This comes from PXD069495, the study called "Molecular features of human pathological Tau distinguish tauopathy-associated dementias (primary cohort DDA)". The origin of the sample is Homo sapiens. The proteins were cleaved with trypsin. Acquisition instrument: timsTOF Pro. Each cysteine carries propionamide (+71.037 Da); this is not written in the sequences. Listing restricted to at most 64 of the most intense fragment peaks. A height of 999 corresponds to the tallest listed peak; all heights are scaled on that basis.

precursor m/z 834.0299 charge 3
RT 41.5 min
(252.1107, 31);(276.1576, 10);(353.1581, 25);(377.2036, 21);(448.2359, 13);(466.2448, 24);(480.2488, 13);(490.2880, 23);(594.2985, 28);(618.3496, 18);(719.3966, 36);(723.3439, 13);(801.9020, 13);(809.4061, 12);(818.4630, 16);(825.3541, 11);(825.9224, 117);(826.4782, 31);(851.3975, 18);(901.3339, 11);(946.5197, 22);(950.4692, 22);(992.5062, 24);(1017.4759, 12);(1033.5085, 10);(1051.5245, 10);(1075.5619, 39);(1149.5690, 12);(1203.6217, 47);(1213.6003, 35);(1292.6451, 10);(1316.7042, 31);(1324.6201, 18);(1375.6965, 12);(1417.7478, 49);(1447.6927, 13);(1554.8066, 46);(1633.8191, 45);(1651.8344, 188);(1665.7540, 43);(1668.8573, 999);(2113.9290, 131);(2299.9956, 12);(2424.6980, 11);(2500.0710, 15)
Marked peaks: y3 +YQR at 466.24, y8 at 1017.48, y10 +PV at 1213.60, y19 at 2113.93, y21 +GE at 2300.00, prec at 2500.07
Plausible peptides:
1. AEGEPCGDEGAEAPVEGDIHYQR [60%]
Neutral mass: 2499.068 Da